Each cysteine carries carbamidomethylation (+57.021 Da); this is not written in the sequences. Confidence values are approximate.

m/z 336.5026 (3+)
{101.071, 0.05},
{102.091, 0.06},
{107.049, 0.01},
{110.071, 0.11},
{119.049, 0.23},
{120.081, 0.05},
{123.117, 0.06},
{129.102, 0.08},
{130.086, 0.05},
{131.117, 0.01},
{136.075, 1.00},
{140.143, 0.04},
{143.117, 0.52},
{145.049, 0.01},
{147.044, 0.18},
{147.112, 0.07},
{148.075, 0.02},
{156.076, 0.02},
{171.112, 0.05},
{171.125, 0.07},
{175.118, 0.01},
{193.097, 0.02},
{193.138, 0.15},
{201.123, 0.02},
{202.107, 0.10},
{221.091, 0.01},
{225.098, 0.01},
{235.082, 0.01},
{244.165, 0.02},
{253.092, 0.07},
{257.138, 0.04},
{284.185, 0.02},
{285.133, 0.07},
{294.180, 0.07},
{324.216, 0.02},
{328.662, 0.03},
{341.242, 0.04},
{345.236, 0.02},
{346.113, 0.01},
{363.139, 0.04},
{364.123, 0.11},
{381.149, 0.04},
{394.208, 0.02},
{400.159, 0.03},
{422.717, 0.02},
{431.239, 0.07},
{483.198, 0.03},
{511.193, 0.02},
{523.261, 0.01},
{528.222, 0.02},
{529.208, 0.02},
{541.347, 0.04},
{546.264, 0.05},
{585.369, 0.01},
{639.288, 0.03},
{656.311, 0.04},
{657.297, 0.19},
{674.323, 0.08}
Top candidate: YGLQDHFK, probability 99%
Calculated mass: 1006.4872 Da | Mass error: -1.2 ppm | Share of listed intensity explained: 67% | Cleavages seen: 7 of 7 | Residues the ladder does not order: none
Labelled peaks:
{101.071, 0.05} = Imm-Q,
{102.091, 0.06} = ?,
{107.049, 0.01} = ?,
{110.071, 0.11} = Imm-H,
{119.049, 0.23} = ?,
{120.081, 0.05} = Imm-F,
{123.117, 0.06} = ?,
{129.102, 0.08} = y1-H2O,
{130.086, 0.05} = y1-NH3,
{131.117, 0.01} = ?,
{136.075, 1.00} = Imm-Y,
{140.143, 0.04} = ?,
{143.117, 0.52} = int. GL-CO,
{145.049, 0.01} = ?,
{147.044, 0.18} = ?,
{147.112, 0.07} = y1,
{148.075, 0.02} = ?,
{156.076, 0.02} = ?,
{171.112, 0.05} = int. GL,
{171.125, 0.07} = ?,
{175.118, 0.01} = ?,
{193.097, 0.02} = a2,
{193.138, 0.15} = ?,
{201.123, 0.02} = ?,
{202.107, 0.10} = ?,
{221.091, 0.01} = b2,
{225.098, 0.01} = int. DH-CO,
{235.082, 0.01} = ?,
{244.165, 0.02} = ?,
{253.092, 0.07} = int. DH,
{257.138, 0.04} = int. HF-CO,
{284.185, 0.02} = ?,
{285.133, 0.07} = int. HF,
{294.180, 0.07} = y2,
{324.216, 0.02} = ?,
{328.662, 0.03} = y5-H2O++,
{341.242, 0.04} = ?,
{345.236, 0.02} = ?,
{346.113, 0.01} = ?,
{363.139, 0.04} = ?,
{364.123, 0.11} = ?,
{381.149, 0.04} = int. QDH,
{394.208, 0.02} = y6++,
{400.159, 0.03} = int. DHF,
{422.717, 0.02} = y7++,
{431.239, 0.07} = y3,
{483.198, 0.03} = ?,
{511.193, 0.02} = ?,
{523.261, 0.01} = ?,
{528.222, 0.02} = int. QDHF,
{529.208, 0.02} = ?,
{541.347, 0.04} = ?,
{546.264, 0.05} = y4,
{585.369, 0.01} = ?,
{639.288, 0.03} = ?,
{656.311, 0.04} = y5-H2O,
{657.297, 0.19} = y5-NH3,
{674.323, 0.08} = y5

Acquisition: Enzyme used for proteolysis: trypsin. Spectra were acquired on Q Exactive. These are deconvoluted peaks, so an ion of higher charge, the precursor included, can appear at its 1+ m/z.